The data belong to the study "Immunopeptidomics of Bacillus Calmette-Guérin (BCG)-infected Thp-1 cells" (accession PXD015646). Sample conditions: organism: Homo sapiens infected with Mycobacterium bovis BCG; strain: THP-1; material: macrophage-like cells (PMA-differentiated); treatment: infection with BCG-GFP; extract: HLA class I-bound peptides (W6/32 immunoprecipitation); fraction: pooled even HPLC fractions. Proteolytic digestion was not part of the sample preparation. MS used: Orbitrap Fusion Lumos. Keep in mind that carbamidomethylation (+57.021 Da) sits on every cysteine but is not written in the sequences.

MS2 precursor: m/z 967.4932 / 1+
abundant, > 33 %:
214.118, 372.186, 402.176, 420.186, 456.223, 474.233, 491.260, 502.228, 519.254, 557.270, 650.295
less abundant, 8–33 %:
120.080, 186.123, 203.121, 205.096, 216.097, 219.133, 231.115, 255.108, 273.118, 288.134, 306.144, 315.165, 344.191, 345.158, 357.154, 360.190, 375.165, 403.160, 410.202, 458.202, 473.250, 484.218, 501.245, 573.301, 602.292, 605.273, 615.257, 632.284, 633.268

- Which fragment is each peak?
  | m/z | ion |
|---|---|
| 219.13 | y2+ +TV |
| 205.10 | b2+ +FG |
| 306.14 | b3+ +T |
| 420.19 | b4+ +N |
| 519.25 | b5+ +V |
| 650.30 | b6+ +M |
| 402.18 | b4-H2O+ |
| 403.16 | b4-NH3+ |
| 501.25 | b5-H2O+ |
| 502.23 | b5-NH3+ |
| 632.28 | b6-H2O+ |
| 633.27 | b6-NH3+ |
| 491.26 | a5+ |
| 255.11 | GTN-H2O internal |
| 273.12 | GTN internal |
| 315.17 | TNV internal |
| 345.16 | NVM internal |
| 372.19 | GTNV internal |
| 120.08 | immonium F |

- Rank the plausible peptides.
  FGTNVMVTV
Estimated confidence: 0.99

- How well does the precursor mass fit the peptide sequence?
  m/z (calc) = 967.4917; error = +1.5 ppm.

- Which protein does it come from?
  Signal peptide peptidase (HM13, Q8TCT9, Homo sapiens), residues 224 to 232.

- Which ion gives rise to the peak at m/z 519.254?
  Peak at m/z 519.254, assigned b5+: the first 5 residues (FGTNV), charge 1+.